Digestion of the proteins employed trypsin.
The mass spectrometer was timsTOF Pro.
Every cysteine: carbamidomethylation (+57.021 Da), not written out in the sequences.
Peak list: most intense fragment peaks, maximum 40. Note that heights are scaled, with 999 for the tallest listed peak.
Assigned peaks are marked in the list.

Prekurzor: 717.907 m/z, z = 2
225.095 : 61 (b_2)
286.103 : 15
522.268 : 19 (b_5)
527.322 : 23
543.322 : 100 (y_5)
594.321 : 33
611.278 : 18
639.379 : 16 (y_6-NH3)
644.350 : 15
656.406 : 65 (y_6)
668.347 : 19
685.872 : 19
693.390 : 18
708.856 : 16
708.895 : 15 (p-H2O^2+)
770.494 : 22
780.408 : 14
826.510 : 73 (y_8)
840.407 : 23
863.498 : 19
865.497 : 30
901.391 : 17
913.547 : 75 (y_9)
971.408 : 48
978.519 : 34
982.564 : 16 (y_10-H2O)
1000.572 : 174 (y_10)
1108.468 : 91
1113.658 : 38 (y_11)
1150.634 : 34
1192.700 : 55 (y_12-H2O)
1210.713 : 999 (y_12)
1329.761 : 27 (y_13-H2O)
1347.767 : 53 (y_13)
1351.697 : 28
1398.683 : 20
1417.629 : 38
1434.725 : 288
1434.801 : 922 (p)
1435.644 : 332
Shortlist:
#1 SHPLSSGLLGPTLR [0.99]
Monoisotopic mass: 1433.7991 Da
Bonds covered: 8 of 13
Order taken from the database: G7-L8, G10-R14